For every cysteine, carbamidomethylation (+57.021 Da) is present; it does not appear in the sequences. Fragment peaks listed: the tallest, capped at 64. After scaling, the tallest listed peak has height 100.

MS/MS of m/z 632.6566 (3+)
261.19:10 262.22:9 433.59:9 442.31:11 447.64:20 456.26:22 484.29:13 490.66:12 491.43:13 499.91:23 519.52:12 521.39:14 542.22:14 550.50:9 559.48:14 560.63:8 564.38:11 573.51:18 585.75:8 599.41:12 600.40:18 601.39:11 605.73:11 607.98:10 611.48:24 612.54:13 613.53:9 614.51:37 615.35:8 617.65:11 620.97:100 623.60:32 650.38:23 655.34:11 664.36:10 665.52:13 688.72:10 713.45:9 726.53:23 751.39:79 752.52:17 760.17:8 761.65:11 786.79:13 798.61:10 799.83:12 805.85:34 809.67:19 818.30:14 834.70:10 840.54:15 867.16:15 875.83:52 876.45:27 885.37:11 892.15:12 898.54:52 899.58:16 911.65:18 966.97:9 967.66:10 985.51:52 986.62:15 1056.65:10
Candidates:
1. IGKDQIANASFTEM(+15.99)LNK [0.99]
Modifications: oxidation on M14
Calculated monoisotopic mass: 1894.9459 Da
Precursor error: +1.1 ppm
Matched intensity: 45%
Bond coverage: 10 of 16
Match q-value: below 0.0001
Protein: Foldase protein PrsA (prsA, A6QI23)
Location: 50-66
Species: Staphylococcus aureus
Precursor neutral mass: 1894.948 Da
Annotation:
y6 751.39
y8 985.51
b16^2 875.83
y7 898.54
b12^2 623.60
b10^2 499.91
b7 726.53
y5 650.38
b9^2 456.26
b15-H2O^2 809.67
b9 911.65
b11^2 573.51
y6 13C 752.52
y7 13C 899.58
y8 13C 986.62
b8 840.54
y4 521.39
y16^2 892.15
b13^2 688.72
y2 261.19
y9 1056.65

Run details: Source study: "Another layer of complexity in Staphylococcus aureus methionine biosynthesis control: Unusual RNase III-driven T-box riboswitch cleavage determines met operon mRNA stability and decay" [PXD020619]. Sample from Staphylococcus aureus subsp. aureus str. Newman. The study examines how a T-box riboswitch and RNase III/RNase J-mediated RNA decay control the methionine biosynthesis operon metICFE-mdh in Staphylococcus aureus. For proteomics, bacteria grown in chemically defined medium without methionine were given methionine and sampled over time, both for label-free protein quantification and for protein half-life determination by a SILAC-style heavy/light arginine and lysine medium switch. Proteins were proteolysed with trypsin. The spectra were recorded with CID fragmentation. MS2 resolution: low (0.5 m/z tolerance).